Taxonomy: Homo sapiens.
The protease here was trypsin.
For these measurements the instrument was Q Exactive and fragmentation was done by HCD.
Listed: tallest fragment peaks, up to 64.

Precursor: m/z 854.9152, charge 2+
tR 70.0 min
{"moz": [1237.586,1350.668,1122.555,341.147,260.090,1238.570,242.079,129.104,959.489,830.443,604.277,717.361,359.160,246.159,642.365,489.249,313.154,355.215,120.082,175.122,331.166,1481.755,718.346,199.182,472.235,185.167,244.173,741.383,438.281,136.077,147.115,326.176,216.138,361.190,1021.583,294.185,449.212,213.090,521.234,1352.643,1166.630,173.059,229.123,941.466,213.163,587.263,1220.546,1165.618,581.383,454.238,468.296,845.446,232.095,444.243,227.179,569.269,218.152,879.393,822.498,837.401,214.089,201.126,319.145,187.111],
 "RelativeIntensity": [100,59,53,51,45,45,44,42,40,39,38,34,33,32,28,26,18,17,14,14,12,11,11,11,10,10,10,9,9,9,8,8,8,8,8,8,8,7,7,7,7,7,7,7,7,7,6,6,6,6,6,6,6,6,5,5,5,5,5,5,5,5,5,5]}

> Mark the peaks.
m/z 136.077: immonium Y
m/z 173.059: b2+
m/z 175.122: y1+
m/z 185.167: int VI-CO
m/z 187.111: int SV
m/z 199.182: int LI-CO
m/z 201.126: int ID-CO
m/z 213.163: int VI
m/z 227.179: int LI
m/z 229.123: int ID
m/z 232.095: a3+
m/z 242.079: b3-H2O+
m/z 246.159: y2+
m/z 260.090: b3+
m/z 331.166: a4+
m/z 341.147: b4-H2O+
m/z 359.160: b4+
m/z 361.190: y3+
m/z 454.238: b5-H2O+
m/z 489.249: y4+
m/z 521.234: int IDYE
m/z 569.269: b6-H2O+
m/z 604.277: y5+
m/z 717.361: y6+
m/z 830.443: y7+
m/z 879.393: b8+
m/z 941.466: y8-H2O+
m/z 959.489: y8+
m/z 1122.555: y9+
m/z 1220.546: y10-NH3+
m/z 1237.586: y10+
m/z 1350.668: y11+

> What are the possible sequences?
DGSVIDYELIDQDAR, high

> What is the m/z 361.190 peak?
The peak at m/z 361.190 is the ion y3+, which here means the last 3 residues (DAR), charge 1+.

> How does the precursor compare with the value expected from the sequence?
With a calculated m/z of 854.9049, the error comes to +12.1 ppm.

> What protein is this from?
Annexin A2 (ANXA2, P07355), residues 182 to 196.